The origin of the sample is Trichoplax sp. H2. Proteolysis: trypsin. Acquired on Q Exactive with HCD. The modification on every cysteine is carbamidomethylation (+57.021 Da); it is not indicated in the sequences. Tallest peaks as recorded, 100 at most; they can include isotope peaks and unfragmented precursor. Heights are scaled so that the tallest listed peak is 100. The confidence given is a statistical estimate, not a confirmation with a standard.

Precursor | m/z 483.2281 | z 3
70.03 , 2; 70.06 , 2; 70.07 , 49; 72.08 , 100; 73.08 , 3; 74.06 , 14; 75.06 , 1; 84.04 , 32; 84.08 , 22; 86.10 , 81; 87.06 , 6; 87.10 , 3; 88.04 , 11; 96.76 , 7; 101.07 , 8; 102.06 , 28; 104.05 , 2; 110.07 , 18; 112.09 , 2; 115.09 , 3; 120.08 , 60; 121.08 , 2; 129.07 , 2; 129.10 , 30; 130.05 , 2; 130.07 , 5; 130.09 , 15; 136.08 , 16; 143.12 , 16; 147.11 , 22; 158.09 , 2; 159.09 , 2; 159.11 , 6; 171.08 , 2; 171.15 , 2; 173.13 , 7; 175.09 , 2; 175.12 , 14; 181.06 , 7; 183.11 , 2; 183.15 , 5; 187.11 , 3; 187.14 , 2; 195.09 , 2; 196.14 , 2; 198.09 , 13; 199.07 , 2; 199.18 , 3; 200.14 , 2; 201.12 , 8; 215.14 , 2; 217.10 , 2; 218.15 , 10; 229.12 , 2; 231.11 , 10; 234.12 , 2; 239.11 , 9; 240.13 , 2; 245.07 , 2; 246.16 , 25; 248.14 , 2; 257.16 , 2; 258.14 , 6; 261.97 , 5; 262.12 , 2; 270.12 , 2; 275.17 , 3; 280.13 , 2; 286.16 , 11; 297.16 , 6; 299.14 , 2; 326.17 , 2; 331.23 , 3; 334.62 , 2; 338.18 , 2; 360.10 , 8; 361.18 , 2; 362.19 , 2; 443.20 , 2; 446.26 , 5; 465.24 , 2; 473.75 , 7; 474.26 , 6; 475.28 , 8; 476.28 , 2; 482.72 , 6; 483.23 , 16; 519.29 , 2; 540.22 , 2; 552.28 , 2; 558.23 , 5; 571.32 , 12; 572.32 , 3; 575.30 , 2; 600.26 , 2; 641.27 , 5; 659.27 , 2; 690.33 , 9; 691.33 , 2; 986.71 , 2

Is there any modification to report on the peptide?
No reportable modification.

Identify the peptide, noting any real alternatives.
HTFGDTVDEDIAK
Est. probability: 99%

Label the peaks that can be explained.
imm. V: 72.08
imm. L/I: 86.10
imm. F: 120.08
imm. E-H2O: 84.04
y1-H2O: 129.10
imm. E: 102.06
y1: 147.11
imm. K-NH3: 84.08
imm. H: 110.07
y1-NH3: 130.09
y1^2+: 74.06
imm. D: 88.04
y2: 218.15
b2: 239.11
y6: 690.33
internal DED: 360.10
y2-NH3: 201.12
y4: 446.26
b5: 558.23
b6-H2O: 641.27
imm. L/I iso1: 87.10
imm. V iso1: 73.08
y3: 331.23
imm. F iso1: 121.08
internal DE: 245.07
y6 iso1: 691.33
b4: 443.20
b6: 659.27
y5: 575.30
y2-H2O: 200.14
internal DI: 229.12
b5-H2O: 540.22

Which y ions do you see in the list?
y1, y2, y3, y4, y5 and y6.

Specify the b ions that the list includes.
b2, b4, b5 and b6.

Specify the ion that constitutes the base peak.
The annotation at m/z 72.08 is imm. V, which stands for the immonium ion of valine.